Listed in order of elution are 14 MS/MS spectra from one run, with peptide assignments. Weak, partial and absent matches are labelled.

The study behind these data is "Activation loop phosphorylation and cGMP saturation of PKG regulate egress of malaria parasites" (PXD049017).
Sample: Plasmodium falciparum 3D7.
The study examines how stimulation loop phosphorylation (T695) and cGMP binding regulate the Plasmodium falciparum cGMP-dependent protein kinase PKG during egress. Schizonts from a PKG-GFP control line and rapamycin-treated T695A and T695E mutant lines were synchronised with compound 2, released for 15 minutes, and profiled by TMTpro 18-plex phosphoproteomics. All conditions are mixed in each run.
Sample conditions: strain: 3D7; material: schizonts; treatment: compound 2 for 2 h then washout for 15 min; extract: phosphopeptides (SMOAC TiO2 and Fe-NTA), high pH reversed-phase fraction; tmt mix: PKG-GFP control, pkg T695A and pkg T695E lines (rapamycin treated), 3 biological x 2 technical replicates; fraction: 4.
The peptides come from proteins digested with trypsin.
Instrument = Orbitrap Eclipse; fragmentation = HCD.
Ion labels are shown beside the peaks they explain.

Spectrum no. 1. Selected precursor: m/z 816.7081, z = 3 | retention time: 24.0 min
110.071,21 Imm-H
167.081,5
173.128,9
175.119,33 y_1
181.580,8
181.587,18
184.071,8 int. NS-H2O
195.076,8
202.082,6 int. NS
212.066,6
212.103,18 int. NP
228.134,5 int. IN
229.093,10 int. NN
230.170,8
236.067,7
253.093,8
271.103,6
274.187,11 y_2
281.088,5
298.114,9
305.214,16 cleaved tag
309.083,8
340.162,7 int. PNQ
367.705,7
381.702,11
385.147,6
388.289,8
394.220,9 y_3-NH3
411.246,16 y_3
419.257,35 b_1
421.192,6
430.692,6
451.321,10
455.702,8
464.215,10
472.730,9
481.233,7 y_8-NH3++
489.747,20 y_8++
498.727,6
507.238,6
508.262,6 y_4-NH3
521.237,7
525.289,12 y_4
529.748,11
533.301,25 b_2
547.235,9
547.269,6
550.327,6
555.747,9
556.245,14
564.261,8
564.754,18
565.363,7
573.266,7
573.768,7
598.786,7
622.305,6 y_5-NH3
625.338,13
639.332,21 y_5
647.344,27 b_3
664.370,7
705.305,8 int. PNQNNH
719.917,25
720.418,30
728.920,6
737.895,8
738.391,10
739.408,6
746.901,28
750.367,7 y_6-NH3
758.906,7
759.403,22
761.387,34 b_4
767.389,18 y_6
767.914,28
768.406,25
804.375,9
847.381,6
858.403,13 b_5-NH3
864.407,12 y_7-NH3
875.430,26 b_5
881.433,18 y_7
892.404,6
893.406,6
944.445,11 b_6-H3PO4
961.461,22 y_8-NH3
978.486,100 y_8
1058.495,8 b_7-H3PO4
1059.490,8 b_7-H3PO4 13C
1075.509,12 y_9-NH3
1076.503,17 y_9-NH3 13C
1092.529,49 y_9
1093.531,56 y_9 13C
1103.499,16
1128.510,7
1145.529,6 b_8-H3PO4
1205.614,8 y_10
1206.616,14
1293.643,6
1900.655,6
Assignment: [+304.2071]-NNNNNS[+79.9663]NSINPNQNNHVR 85%; else [+304.2071]-NNNNNSNS[+79.9663]INPNQNNHVR 15%
Monoisotopic mass: 2447.1012 Da
Bonds covered: 15 of 17
Protein match: Uncharacterized protein (PF3D7_1019100, Q8IJL1)
Taxon: Plasmodium falciparum

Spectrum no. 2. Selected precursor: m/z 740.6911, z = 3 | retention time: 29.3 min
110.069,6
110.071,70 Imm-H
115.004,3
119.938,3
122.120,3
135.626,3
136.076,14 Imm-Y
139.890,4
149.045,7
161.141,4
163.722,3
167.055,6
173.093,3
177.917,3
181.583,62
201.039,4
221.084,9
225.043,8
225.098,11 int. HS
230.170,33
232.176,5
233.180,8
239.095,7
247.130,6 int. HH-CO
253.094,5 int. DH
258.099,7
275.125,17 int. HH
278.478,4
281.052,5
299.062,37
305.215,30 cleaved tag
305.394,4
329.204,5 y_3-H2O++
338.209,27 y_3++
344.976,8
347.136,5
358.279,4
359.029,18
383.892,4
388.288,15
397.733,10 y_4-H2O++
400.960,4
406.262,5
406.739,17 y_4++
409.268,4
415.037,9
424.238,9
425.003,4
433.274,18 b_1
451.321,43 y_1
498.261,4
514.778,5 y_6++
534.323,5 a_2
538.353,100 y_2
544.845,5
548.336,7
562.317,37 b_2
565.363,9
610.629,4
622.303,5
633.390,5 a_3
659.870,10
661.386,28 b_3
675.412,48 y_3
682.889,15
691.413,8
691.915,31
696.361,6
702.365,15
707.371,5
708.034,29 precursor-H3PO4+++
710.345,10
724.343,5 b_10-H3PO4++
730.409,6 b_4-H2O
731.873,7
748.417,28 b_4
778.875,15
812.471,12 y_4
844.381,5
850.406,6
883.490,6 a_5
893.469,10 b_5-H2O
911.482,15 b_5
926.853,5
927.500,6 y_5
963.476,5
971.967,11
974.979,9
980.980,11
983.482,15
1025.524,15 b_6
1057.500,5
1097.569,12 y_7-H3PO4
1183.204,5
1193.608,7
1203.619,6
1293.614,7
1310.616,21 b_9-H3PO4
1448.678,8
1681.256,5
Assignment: [+304.2071]-QEVSYNS[+79.9663]TDHHSK[+304.2071] 90%; else [+304.2071]-QEVSYNST[+79.9663]DHHSK[+304.2071] 10%
Monoisotopic mass: 2219.0505 Da
Bonds covered: 12 of 12
Protein match: Tyrosine kinase-like protein, putative (PF3D7_0623800, C6KT74)
Taxon: Plasmodium falciparum

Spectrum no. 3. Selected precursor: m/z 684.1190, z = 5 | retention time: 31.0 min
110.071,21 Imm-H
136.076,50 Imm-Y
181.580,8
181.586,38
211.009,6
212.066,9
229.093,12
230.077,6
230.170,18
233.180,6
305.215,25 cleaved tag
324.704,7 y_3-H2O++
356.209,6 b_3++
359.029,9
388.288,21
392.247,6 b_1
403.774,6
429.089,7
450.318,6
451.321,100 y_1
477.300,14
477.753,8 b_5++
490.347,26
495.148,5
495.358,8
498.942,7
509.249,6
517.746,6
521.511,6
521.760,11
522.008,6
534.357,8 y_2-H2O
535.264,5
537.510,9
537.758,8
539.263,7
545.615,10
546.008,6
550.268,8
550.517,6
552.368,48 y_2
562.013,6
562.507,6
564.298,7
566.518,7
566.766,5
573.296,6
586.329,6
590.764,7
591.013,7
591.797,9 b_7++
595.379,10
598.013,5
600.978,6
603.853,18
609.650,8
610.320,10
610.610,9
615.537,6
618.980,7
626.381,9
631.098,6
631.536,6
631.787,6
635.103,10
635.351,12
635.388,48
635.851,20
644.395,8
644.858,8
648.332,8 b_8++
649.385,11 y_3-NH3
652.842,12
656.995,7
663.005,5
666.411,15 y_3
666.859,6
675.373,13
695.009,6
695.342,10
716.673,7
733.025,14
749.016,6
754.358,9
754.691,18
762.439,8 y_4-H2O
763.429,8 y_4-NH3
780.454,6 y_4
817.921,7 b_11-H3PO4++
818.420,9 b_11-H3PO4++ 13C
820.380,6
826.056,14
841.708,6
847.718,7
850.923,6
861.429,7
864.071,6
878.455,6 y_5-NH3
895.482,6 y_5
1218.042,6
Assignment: [+304.2071]-SYRNENNIRNS[+79.9663]M[+15.9949]HNNNYDNNTK[+304.2071] 98%
Monoisotopic mass: 3415.5610 Da
Bonds covered: 10 of 21
Protein match: Uncharacterized protein (PF3D7_0807600, C0H4S8)
Taxon: Plasmodium falciparum

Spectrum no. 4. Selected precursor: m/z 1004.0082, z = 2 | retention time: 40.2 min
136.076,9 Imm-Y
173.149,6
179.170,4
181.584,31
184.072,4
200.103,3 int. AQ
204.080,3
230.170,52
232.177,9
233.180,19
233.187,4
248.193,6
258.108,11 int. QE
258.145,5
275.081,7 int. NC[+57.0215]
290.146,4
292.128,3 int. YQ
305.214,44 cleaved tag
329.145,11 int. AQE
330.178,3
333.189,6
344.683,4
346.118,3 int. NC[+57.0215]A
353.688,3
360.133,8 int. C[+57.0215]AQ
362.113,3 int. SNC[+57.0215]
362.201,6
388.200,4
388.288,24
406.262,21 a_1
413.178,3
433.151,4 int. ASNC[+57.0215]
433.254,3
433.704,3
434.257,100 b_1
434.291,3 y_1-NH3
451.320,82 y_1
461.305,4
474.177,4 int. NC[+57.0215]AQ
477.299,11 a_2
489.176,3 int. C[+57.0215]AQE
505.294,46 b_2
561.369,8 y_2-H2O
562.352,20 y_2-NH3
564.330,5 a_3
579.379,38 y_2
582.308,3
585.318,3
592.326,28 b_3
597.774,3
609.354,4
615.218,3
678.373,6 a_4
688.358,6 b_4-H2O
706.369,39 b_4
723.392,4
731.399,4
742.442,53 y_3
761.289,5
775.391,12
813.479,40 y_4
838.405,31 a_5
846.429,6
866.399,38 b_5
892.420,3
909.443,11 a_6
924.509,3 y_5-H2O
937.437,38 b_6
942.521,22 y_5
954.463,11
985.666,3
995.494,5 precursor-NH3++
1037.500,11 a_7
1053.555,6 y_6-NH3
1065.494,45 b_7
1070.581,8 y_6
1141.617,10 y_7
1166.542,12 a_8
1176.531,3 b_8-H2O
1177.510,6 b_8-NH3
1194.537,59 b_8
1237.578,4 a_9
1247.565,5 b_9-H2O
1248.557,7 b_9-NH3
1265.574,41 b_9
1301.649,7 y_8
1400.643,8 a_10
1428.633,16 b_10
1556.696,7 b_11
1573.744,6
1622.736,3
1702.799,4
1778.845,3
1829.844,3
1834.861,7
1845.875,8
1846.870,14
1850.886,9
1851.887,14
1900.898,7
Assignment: [+304.2071]-EASNC[+57.0215]AQEAYQK[+304.2071] 99%
Monoisotopic mass: 2006.0024 Da
Bonds covered: 11 of 11
Protein match: 14-3-3 protein I (14-3-3I, C0H4V6)
Taxon: Plasmodium falciparum

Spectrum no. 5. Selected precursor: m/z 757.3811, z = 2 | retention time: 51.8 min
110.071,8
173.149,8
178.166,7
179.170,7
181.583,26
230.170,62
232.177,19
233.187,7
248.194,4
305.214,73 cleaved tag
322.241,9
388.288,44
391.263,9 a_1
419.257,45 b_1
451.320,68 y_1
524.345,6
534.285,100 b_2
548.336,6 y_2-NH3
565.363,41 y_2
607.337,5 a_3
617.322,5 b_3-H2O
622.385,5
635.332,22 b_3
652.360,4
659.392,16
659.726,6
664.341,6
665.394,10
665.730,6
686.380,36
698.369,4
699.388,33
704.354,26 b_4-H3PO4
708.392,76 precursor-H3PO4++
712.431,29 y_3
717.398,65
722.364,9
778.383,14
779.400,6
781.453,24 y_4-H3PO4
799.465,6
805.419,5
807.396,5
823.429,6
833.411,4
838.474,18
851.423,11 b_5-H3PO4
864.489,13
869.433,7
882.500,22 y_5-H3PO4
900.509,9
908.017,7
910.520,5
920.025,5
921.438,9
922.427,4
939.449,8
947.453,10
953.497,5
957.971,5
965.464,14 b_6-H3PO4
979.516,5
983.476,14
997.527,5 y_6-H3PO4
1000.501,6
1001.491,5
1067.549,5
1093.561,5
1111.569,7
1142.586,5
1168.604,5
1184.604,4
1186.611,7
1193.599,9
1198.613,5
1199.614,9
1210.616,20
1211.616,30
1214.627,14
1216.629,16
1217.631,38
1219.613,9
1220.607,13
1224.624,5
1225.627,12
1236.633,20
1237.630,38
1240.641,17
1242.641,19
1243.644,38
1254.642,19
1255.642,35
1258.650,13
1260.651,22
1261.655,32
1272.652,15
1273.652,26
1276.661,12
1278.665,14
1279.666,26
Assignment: [+304.2071]-NDTS[+79.9663]FNK[+304.2071] 95%
Monoisotopic mass: 1512.7471 Da
Bonds covered: 6 of 6
Protein match: Exonuclease 1 (PF3D7_0725000, Q8IBK1)
Taxon: Plasmodium falciparum

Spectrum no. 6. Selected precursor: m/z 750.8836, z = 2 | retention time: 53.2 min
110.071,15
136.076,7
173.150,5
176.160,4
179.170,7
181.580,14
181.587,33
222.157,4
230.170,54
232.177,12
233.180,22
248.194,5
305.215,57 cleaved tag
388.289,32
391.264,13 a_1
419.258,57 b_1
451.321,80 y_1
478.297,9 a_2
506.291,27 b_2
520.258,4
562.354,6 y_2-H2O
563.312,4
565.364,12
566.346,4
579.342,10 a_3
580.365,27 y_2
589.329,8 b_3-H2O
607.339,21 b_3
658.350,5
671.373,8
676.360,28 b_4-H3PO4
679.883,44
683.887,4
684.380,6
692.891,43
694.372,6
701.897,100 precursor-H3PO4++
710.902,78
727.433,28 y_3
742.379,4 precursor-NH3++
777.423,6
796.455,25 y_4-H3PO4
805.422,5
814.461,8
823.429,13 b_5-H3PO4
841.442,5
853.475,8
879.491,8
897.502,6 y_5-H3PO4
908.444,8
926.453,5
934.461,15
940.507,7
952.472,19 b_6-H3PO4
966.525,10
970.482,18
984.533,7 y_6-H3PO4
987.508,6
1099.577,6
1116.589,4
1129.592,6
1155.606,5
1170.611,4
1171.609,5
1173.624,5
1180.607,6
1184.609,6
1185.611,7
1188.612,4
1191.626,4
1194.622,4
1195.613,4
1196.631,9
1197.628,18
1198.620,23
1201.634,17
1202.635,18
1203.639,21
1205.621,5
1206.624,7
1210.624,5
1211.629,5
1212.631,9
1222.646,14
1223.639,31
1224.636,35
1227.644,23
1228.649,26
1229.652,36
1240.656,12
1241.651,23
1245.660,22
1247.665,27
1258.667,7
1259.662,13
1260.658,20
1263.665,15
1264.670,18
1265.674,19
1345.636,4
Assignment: [+304.2071]-NSTS[+79.9663]FEK[+304.2071] 95%
Monoisotopic mass: 1499.7518 Da
Bonds covered: 6 of 6
Protein match: Chromodomain-helicase-DNA-binding protein 1 homolog, putative (PF3D7_1023900, Q8IJG6)
Taxon: Plasmodium falciparum

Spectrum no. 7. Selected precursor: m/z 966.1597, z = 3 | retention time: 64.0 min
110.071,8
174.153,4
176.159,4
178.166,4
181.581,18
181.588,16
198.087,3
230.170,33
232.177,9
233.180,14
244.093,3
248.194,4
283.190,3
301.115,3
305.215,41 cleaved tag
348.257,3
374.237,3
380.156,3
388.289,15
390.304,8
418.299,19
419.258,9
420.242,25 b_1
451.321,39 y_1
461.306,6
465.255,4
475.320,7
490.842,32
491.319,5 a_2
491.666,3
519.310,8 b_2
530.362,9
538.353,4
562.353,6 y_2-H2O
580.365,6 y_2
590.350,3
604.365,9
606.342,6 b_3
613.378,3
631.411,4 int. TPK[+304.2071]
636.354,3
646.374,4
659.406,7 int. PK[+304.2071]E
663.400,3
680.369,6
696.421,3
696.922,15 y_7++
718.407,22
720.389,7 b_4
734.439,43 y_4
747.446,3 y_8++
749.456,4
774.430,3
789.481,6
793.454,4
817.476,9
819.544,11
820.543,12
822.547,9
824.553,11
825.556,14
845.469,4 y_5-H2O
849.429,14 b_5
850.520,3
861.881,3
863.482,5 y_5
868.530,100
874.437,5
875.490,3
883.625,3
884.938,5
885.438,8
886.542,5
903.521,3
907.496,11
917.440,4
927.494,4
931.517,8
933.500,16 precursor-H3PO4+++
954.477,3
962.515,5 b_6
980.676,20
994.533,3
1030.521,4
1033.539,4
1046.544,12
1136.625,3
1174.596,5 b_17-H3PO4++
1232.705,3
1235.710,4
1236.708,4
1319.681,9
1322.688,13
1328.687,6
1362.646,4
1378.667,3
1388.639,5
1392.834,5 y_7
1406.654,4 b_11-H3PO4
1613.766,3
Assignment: [+304.2071]-DVSNEIS[+79.9663]C[+57.0215]GGTPK[+304.2071]EPGEK[+304.2071] 80%; else [+304.2071]-DVSNEISC[+57.0215]GGT[+79.9663]PK[+304.2071]EPGEK[+304.2071] 20%
Protein match: Uncharacterized protein (PF3D7_1364400, A0A5K1K8L4)
Taxon: Plasmodium falciparum

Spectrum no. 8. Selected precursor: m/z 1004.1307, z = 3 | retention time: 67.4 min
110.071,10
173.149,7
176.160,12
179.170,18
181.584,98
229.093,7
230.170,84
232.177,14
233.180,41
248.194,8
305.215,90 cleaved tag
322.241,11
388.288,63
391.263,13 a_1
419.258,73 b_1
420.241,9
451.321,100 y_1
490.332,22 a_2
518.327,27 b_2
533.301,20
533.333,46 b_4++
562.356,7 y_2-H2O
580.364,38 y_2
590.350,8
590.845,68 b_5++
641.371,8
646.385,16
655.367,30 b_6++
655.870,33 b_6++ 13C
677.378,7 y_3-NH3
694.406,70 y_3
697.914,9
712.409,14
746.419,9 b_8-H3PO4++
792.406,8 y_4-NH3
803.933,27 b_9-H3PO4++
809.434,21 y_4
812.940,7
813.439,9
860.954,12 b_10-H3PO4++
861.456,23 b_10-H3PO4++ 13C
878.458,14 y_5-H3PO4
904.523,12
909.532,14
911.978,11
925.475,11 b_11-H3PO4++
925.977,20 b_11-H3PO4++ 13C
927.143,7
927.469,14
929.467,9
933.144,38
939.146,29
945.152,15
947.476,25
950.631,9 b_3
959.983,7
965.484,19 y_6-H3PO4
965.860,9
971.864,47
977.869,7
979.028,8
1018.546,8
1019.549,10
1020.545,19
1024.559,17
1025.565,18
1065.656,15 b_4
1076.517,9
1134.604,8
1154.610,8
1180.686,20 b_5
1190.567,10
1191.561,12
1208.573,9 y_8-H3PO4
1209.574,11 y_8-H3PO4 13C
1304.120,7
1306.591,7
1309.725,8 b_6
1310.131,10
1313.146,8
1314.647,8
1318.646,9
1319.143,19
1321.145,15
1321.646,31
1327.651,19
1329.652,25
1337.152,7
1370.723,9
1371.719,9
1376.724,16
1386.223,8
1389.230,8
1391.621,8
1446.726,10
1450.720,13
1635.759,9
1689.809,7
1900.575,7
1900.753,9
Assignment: [+304.2071]-NVK[+304.2071]DDELS[+79.9663]DNESS[+79.9663]DNEK[+304.2071] 80%; else [+304.2071]-NVK[+304.2071]DDELS[+79.9663]DNES[+79.9663]SDNEK[+304.2071] 20%
Protein match: Erythrocyte membrane protein 3 (PF3D7_0201900, O96124)
Taxon: Plasmodium falciparum

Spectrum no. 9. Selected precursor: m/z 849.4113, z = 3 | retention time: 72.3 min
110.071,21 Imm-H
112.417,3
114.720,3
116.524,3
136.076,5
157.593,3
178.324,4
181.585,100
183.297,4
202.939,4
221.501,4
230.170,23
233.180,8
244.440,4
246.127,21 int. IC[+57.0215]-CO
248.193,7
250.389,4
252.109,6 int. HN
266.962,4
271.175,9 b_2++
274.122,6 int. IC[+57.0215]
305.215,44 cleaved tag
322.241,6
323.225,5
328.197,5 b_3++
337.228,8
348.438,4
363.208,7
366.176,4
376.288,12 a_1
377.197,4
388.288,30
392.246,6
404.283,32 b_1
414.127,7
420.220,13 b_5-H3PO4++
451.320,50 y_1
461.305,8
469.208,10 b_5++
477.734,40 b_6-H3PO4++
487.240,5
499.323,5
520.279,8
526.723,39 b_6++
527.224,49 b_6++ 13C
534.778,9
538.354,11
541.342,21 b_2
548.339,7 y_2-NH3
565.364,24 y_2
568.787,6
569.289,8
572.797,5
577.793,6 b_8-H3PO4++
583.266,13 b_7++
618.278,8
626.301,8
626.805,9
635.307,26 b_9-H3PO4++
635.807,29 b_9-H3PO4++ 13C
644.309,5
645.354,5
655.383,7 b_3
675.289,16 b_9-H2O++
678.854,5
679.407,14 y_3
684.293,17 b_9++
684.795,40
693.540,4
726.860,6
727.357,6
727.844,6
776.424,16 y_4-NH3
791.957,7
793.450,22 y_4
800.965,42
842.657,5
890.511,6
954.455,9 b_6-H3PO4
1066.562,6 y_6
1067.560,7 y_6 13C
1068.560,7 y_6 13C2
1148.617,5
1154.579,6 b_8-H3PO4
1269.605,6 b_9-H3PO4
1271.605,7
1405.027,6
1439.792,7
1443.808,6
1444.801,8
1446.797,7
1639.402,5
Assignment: [+304.2071]-VHNS[+79.9663]DDLSDIC[+57.0215]INNNK[+304.2071] 99%
Monoisotopic mass: 2545.2129 Da
Bonds covered: 12 of 15
Protein match: Uncharacterized protein (PF3D7_0703900, A0A143ZY62)
Taxon: Plasmodium falciparum

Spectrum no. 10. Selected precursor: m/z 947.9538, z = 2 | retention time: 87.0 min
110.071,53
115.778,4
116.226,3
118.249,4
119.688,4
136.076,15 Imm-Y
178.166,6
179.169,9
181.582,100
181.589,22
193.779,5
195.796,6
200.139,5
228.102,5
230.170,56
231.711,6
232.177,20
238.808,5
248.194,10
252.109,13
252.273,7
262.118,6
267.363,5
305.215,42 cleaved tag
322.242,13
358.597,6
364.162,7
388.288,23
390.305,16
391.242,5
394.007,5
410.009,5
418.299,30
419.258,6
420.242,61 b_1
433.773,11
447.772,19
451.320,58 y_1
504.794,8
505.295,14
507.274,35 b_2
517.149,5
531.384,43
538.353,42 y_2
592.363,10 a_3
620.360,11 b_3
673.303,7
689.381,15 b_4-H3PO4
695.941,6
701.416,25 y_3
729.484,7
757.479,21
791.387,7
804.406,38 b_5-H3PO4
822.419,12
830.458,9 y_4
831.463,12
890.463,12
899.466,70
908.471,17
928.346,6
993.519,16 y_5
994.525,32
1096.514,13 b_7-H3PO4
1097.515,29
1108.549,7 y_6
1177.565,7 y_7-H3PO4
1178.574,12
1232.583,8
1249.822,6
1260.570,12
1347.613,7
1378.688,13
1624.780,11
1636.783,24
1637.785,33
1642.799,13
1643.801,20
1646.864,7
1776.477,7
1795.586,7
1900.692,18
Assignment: [+304.2071]-DSLS[+79.9663]DYEYSK[+304.2071] 99%
Monoisotopic mass: 1893.8894 Da
Bonds covered: 9 of 9
Protein match: Sox C-terminal domain-containing protein (PF3D7_1138000, Q8IHY4)
Taxon: Plasmodium falciparum

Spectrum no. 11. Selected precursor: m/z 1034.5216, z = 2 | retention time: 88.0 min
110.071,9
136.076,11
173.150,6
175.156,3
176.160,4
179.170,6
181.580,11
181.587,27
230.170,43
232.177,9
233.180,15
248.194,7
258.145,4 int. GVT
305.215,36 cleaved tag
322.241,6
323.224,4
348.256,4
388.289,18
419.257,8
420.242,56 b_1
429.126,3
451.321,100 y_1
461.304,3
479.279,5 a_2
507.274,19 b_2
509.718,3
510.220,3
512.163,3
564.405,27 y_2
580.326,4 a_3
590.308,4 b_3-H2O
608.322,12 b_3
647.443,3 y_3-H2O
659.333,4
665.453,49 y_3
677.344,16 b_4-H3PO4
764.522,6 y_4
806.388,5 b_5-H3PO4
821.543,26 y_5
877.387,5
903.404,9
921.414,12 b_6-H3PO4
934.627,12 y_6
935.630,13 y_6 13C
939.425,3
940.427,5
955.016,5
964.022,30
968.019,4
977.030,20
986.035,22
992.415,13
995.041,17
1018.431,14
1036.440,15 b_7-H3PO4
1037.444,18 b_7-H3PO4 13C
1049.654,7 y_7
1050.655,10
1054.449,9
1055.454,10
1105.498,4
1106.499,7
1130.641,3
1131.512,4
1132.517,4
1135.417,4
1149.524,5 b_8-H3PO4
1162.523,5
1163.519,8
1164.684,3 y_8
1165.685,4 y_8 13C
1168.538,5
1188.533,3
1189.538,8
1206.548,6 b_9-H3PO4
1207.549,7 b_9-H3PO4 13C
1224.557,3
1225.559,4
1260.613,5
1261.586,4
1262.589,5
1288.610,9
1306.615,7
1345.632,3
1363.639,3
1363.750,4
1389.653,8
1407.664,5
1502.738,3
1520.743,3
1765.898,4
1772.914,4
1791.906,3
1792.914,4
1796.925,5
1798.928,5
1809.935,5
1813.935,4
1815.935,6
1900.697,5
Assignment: [+304.2071]-DSTS[+79.9663]EDDIGVTIK[+304.2071] 98%
Monoisotopic mass: 2067.0270 Da
Bonds covered: 11 of 12
Protein match: Proliferating cell nuclear antigen 1 (PCNA1, P61074)
Taxon: Plasmodium falciparum

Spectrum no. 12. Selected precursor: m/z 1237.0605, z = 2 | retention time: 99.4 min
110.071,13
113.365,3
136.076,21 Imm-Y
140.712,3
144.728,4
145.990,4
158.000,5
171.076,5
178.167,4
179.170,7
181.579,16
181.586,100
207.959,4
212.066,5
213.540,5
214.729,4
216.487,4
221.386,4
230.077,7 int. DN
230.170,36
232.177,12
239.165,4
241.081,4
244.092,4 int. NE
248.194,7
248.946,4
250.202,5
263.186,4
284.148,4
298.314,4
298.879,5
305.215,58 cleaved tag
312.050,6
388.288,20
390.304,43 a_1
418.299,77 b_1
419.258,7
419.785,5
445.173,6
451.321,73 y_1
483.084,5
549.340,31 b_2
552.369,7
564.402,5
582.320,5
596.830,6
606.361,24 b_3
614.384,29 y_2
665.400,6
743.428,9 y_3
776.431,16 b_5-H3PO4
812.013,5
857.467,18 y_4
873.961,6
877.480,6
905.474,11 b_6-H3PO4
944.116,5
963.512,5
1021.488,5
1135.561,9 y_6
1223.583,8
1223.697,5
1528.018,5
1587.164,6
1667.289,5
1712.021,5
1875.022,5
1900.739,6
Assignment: [+304.2071]-IMGST[+79.9663]EYGDYDNEYK[+304.2071] 45%; else [+304.2071]-IMGS[+79.9663]TEYGDYDNEYK[+304.2071] 40%; else [+304.2071]-IMGSTEY[+79.9663]GDYDNEYK[+304.2071] 10%
Protein match: Uncharacterized protein (PF3D7_1474000, Q8IK98)
Taxon: Plasmodium falciparum

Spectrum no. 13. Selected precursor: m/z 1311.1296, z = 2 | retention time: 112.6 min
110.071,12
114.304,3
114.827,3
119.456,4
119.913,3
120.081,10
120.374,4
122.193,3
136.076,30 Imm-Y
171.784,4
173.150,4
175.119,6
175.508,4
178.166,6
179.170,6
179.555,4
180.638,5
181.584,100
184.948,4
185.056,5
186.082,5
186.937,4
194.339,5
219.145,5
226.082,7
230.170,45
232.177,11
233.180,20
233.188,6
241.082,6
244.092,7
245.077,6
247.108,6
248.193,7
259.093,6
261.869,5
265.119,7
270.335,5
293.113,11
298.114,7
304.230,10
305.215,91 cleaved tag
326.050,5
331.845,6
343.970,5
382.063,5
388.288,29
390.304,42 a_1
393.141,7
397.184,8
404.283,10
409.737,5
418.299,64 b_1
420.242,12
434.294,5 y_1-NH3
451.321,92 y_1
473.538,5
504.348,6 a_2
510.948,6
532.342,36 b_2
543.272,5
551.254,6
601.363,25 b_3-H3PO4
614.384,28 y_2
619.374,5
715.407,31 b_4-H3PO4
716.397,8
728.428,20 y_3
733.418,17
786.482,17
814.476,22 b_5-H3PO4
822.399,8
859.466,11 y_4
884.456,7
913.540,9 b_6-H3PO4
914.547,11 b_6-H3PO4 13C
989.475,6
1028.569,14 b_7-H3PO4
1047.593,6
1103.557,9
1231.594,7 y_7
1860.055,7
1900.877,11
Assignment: [+304.2071]-INS[+79.9663]NVVDTYEENMNYK[+304.2071] 98%
Monoisotopic mass: 2620.2377 Da
Bonds covered: 7 of 15
Protein match: Uncharacterized protein (PF3D7_0310900, O77357)
Taxon: Plasmodium falciparum

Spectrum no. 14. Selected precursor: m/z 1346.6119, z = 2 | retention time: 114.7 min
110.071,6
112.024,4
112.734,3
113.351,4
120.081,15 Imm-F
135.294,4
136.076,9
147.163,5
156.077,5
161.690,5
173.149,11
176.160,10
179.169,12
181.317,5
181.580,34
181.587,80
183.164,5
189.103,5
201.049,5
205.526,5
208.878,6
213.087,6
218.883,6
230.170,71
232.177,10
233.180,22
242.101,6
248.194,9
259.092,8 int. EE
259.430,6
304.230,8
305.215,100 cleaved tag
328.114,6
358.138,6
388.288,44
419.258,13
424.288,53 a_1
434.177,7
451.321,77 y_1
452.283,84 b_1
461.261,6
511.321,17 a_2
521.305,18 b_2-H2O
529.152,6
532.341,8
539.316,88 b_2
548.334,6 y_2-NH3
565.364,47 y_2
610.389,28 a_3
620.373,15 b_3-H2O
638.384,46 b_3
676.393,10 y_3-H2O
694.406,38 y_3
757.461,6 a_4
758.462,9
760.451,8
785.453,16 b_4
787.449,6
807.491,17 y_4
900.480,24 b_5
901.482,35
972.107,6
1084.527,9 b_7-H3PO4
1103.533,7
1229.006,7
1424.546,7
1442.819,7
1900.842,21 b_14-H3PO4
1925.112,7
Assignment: [+304.2071]-FSVFDS[+79.9663]DDNSEEEIENK[+304.2071] 90%; else [+304.2071]-FSVFDSDDNS[+79.9663]EEEIENK[+304.2071] 10%
Monoisotopic mass: 2691.2086 Da
Bonds covered: 9 of 16
Protein match: Uncharacterized protein (PF3D7_1445700, Q8IL16)
Taxon: Plasmodium falciparum